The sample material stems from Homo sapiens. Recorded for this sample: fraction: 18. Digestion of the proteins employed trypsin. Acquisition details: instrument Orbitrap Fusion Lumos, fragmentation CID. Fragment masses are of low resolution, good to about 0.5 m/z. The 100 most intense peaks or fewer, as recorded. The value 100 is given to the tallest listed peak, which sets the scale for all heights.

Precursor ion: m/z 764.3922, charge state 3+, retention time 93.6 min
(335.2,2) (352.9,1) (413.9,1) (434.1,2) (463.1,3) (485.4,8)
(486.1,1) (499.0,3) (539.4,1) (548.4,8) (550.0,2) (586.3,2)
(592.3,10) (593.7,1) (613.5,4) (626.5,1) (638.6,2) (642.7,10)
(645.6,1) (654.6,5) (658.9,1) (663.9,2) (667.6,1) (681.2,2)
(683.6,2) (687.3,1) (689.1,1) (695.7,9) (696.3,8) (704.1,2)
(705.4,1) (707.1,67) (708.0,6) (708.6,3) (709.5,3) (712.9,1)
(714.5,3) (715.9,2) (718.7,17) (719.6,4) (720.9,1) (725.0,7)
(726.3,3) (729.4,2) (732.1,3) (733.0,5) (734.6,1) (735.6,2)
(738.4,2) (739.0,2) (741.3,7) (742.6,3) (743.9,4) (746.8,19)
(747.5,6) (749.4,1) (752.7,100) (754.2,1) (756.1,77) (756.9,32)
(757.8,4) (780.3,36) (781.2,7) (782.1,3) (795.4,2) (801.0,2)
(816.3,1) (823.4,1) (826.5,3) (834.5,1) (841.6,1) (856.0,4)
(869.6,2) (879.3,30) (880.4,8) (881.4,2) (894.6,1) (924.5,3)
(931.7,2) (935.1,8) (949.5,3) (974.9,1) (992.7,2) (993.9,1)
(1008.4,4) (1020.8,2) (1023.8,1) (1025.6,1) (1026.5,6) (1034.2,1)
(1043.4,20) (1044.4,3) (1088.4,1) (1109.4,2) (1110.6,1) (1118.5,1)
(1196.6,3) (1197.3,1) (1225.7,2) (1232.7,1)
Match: (tmt)-RLAVPTEVSTEVPEMDTST
Certainty: high, 99%
Elemental formula: C94[13C]4H164N23[15N]O36S | Calculated monoisotopic mass: 2290.1565 Da | Share of listed intensity explained: 44% | Bonds covered: 8 of 18 | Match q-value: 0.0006 | Species: Homo sapiens | Order not fixed by the main ion series: R1-V8, P13-E14, D16-T17, S18-T19
Peak assignments:
mz,ion
548.4,b8++
592.3,b9++
642.7,b10++
707.1,b11++
756.1,b12++
780.3,y7
781.2,y7 iso1
869.6,b14++
879.3,y8
880.4,y8 iso1
935.1,b15++
1008.4,y9
1043.4,b17++
1196.6,y11